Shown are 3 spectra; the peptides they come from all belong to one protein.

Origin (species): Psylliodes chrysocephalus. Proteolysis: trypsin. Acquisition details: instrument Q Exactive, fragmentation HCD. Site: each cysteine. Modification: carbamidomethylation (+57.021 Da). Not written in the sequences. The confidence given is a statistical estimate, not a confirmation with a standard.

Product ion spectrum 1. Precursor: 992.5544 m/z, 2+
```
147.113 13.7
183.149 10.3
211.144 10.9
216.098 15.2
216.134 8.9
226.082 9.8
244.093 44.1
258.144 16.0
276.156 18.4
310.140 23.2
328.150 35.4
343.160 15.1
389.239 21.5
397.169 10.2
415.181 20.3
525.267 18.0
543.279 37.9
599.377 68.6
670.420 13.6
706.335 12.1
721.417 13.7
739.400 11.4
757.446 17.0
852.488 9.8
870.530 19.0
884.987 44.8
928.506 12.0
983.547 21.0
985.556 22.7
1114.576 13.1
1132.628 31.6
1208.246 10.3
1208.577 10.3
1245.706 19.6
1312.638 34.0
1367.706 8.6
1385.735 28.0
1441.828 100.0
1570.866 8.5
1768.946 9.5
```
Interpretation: KSPTEPVLFDLSAPLLEK
Reliability: very high
Annotated peaks:
- 147.113: y1
- 183.149: internal PL-CO
- 211.144: internal PL
- 216.134: b2
- 258.144: y2-H2O
- 276.156: y2
- 310.140: internal PTE-H2O
- 328.150: internal PTE
- 389.239: y3
- 415.181: internal SPTE
- 525.267: b5-H2O
- 543.279: b5
- 599.377: y5
- 670.420: y6
- 721.417: y13(2+)
- 739.400: b7
- 757.446: y7
- 852.488: b8
- 870.530: y8
- 884.987: y16(2+)
- 928.506: y17(2+)
- 983.547: prec-H2O(2+)
- 985.556: y9
- 1114.576: b10
- 1132.628: y10
- 1245.706: y11
- 1367.706: b13-H2O
- 1385.735: b13
- 1441.828: y13
- 1570.866: y14

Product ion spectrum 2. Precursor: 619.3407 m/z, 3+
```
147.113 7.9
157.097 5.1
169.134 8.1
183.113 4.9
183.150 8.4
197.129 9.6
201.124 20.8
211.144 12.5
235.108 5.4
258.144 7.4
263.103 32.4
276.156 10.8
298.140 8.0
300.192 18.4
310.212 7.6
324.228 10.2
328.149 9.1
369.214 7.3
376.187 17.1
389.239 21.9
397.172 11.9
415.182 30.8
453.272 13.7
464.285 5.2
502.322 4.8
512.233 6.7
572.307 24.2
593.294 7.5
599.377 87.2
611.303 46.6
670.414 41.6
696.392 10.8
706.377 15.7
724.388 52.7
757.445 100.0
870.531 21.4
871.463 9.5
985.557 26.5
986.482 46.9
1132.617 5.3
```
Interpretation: SPTEPVLFDLSAPLLEK
Reliability: very high
Annotated peaks:
- 147.113: y1
- 157.097: a2
- 169.134: internal PV-CO
- 183.113: internal LS-H2O
- 183.150: internal PL-CO
- 197.129: internal PV
- 201.124: internal LS
- 211.144: internal PL
- 235.108: internal FD-CO
- 258.144: a3
- 263.103: internal FD
- 276.156: y2
- 300.192: y5(2+)
- 310.212: internal PVL
- 324.228: internal PLL
- 328.149: internal PTE
- 369.214: internal LSAP
- 376.187: internal LFD
- 389.239: y3
- 397.172: b4-H2O
- 415.182: b4
- 453.272: internal PLLE
- 502.322: y4
- 512.233: b5
- 572.307: internal PVLFD
- 593.294: b6-H2O
- 599.377: y5
- 611.303: b6
- 670.414: y6
- 696.392: a7
- 706.377: b7-H2O
- 724.388: b7
- 757.445: y7
- 870.531: y8
- 871.463: b8
- 985.557: y9
- 986.482: b9
- 1132.617: y10

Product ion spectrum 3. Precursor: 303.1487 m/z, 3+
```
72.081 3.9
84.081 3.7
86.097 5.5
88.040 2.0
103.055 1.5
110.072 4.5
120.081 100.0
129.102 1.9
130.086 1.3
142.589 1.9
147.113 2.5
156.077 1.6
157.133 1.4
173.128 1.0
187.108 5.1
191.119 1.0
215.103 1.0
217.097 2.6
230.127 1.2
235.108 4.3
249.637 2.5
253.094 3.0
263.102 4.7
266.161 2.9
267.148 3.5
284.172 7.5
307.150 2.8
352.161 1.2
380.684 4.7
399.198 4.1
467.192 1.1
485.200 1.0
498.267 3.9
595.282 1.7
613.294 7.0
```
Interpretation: FFDVDHK
Reliability: very high
Annotated peaks:
- 72.081: imm V
- 84.081: imm K-NH3
- 88.040: imm D
- 110.072: imm H
- 120.081: imm F
- 129.102: y1-H2O
- 130.086: y1-NH3
- 142.589: y2(2+)
- 147.113: y1
- 187.108: internal DV-CO
- 215.103: internal DV
- 235.108: internal FD-CO
- 249.637: y4(2+)
- 253.094: internal DH
- 263.102: internal FD
- 266.161: y2-H2O
- 267.148: a2
- 284.172: y2
- 307.150: y5(2+)
- 352.161: internal VDH
- 380.684: y6(2+)
- 399.198: y3
- 467.192: internal DVDH
- 498.267: y4
- 595.282: y5-H2O
- 613.294: y5

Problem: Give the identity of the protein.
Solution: Uncharacterized protein (PSYICH_LOCUS10994, A0A9P0D3R4).

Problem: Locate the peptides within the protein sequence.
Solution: KSPTEPVLFDLSAPLLEK (515-532), SPTEPVLFDLSAPLLEK (516-532), FFDVDHK (604-610).

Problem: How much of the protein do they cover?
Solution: Together they cover 25 out of 648 residues (4%).